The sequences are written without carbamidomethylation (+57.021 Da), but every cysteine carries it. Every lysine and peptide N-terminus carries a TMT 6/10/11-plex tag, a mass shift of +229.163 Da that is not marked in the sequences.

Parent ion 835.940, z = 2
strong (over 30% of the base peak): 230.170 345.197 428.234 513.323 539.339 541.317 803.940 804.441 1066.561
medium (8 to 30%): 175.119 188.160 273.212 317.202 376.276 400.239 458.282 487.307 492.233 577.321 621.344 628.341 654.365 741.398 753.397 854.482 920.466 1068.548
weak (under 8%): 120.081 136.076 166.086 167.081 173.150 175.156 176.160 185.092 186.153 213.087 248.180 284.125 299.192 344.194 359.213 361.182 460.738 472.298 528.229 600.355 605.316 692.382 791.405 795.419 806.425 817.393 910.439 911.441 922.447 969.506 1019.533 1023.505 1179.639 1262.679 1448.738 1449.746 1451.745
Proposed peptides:
1. DM[Oxidation]IPDLSDYK (confidence 99%)
Molecular formula: C68[13C]8H121N13[15N]2O24S
Explained intensity: 69%
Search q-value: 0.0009
Neutral mass: 1669.865 Da
Matched peaks:
136.076 Imm-Y
230.170 intact tag
317.202 a1
345.197 b1
376.276 y1
428.234 b2-CH4SO
492.233 b2
528.229 int. PDLSD
539.339 y2
541.317 b3-CH4SO
577.321 a3
605.316 b3
654.365 y3
741.398 y4
753.397 b5-CH4SO
803.940 precursor-CH4SO++
804.441 precursor-CH4SO++ 13C
817.393 b5
854.482 y5
969.506 y6
1066.561 y7
1179.639 y8
1262.679 y9-CH4SO

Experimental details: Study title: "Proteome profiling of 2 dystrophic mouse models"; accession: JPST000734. The sample analysed here came from Mus musculus. Recorded for this sample: strain: C57BL/6 background; material: tibialis anterior muscle; health: mixed: healthy and Duchenne muscular dystrophy models; multiplexed genotypes: wild type, mdx, mdx52 (3 mice each); fraction: IEF fraction 08. The peptides result from digestion with trypsin. The instrument was Q Exactive, and the fragmentation method was HCD.